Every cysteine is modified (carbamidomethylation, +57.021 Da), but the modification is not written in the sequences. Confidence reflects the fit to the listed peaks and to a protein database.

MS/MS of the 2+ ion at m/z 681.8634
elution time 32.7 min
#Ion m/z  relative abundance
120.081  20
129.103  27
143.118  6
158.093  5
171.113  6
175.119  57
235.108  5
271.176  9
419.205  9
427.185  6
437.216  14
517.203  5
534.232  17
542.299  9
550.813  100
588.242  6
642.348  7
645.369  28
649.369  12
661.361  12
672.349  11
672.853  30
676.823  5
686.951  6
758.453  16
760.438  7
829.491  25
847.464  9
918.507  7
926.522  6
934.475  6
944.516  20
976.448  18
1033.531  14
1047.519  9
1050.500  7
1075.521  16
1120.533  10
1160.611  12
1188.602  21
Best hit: FDRDALGSNVLR
ID confidence: 0.99
PTMs: none
Chemical formula: C58H95N19O19
Calculated mass: 1361.7052 Da
Precursor error: +5.2 ppm
Cleavages seen: 8 of 11
Assigned peaks:
  175.12 y1
  645.37 y6
  758.45 y7
  829.49 y8
  944.52 y9
  550.81 y10++
  419.21 b3
  534.23 b4
  976.45 b9
  1075.52 b10
  1188.60 b11
  158.09 y1-NH3
  271.18 y2-NH3
  542.30 y10-NH3++
  517.20 b4-NH3
  588.24 b5-NH3
  235.11 a2
  1047.52 a10
  1160.61 a11
  672.85 precursor-H2O++
  143.12 LG-CO internal
  171.11 LG internal
  120.08 imm(F)

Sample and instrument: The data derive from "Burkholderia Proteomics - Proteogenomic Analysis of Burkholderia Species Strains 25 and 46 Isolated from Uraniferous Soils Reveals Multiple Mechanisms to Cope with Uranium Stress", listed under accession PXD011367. Origin (species): Burkholderia sp. H5.7(2011). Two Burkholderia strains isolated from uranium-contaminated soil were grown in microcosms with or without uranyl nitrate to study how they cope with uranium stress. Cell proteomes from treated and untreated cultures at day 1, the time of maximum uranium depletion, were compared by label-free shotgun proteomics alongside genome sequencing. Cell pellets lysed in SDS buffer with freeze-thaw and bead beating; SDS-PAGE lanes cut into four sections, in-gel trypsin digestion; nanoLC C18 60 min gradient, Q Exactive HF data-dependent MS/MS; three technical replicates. Sample details: strain: SRS-46; genome: SAMN08567954; material: cells; treatment: untreated (no uranium); dose: 0 µM uranium; time: 1 day; medium: 4 M medium with 0.04% yeast extract. enzyme=trypsin.